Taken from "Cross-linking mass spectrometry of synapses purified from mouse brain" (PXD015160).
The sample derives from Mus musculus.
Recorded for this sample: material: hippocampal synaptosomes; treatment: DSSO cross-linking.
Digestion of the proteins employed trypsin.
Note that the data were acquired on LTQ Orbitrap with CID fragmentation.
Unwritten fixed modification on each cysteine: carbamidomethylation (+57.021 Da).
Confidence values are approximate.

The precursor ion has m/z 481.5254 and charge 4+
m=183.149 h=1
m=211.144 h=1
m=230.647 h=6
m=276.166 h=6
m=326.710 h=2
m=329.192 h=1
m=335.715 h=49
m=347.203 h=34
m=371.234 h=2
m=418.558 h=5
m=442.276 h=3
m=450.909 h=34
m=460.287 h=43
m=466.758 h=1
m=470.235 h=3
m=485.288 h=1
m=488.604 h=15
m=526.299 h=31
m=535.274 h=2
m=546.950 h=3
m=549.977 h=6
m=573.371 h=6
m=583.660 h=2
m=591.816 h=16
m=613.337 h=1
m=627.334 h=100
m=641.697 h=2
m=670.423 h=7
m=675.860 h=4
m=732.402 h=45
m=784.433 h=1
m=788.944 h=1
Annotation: 276.166 = y2; 347.203 = y3; 460.287 = y4; 230.647 = y4^2+; 573.371 = y5; 670.423 = y6; 335.715 = y6^2+; 371.234 = y7^2+; 485.288 = y13^3+; 470.235 = b4; 535.274 = b9^2+; 591.816 = b10^2+; 627.334 = b11^2+; 418.558 = b11^3+; 675.860 = b12^2+; 450.909 = b12^3+; 732.402 = b13^2+; 488.604 = b13^3+; 788.944 = b14^2+; 526.299 = b14^3+; 549.977 = b15^3+; 583.660 = b16^3+; 329.192 = y3-H2O; 442.276 = y4-H2O; 326.710 = y6-H2O^2+; 641.697 = precursor^3+; 183.149 = internal PI-CO; 211.144 = internal PI
Peptide candidates:
1) RPTDYHISVLAPILATR, very strong, 99%
Modified residues: none
Chemical formula: C87H143N25O24
Calculated mass: 1922.0738 Da
Explained intensity: 98%
Bonds covered: 9 of 16
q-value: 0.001
From protein: Transmembrane protein 278 (Tmem278, Q3TYP4)
Precursor neutral mass: 1922.072 Da
Stretches of unproven order: R1-D4, Y5-V9